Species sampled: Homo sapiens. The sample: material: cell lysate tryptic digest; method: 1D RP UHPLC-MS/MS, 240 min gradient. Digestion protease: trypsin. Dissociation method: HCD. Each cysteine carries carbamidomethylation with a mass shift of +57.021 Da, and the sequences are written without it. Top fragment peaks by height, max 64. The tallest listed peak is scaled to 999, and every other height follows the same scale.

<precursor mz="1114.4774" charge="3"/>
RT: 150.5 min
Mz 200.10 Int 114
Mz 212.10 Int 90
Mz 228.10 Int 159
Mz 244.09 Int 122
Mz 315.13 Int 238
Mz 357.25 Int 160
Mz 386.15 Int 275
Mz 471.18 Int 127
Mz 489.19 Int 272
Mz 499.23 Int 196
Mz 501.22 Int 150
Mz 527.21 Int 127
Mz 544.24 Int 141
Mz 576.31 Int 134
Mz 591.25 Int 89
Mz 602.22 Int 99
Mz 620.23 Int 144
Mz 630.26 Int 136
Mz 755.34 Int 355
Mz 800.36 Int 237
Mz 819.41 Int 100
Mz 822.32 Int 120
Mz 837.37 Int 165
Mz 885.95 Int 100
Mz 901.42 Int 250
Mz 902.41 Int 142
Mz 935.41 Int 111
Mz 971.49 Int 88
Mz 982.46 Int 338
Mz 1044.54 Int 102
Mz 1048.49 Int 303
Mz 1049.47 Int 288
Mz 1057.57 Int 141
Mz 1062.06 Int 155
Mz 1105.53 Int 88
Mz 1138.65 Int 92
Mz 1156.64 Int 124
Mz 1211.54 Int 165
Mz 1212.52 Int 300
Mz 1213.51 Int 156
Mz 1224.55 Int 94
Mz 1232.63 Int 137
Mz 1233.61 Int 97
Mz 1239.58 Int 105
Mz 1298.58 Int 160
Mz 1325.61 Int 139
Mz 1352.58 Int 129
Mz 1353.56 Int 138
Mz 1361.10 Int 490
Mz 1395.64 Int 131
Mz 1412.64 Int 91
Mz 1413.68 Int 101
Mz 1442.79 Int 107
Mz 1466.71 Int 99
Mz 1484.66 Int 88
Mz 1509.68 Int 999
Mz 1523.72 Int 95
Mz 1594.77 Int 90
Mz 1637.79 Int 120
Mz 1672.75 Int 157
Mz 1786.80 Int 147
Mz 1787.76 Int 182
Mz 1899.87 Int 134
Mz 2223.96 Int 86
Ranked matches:
  SSAQDMPCQICYLNYPNSYFTGLECGHK picked at isotope +1 [good, 90%]
Modified residues: only the fixed ones
Elemental formula: C143H210N38O47S4
Calculated mass: 3339.4093 Da
Share of listed intensity explained: 54%
Backbone bonds with an ion: 14 of 27
Source protein: E3 ubiquitin-protein ligase ARIH1 (ARIH1, Q9Y4X5)
Neutral mass: 3340.410 Da (M+1 peak)
Stretches of unproven order: S1-D5, P7-Y12, G22-L23, C25-K28
Fragment annotation: 200.10 = internal AQ | 212.10 = internal PN | 228.10 = b3-H2O | 244.09 = internal QD | 315.13 = internal AQD | 386.15 = internal PCQ | 471.18 = b5-H2O | 489.19 = b5 | 499.23 = internal PCQI | 501.22 = y4 | 602.22 = b6-H2O | 620.23 = b6 | 630.26 = y5 | 755.34 = y13(2+) | 800.36 = y7 | 822.32 = internal PCQICY | 901.42 = y8 | 1048.49 = y9 | 1211.54 = y10 | 1298.58 = y11 | 1352.58 = y22-NH3(2+) | 1361.10 = y22(2+) | 1412.64 = y12 | 1509.68 = y13 | 1672.75 = y14 | 1786.80 = y15 | 1899.87 = y16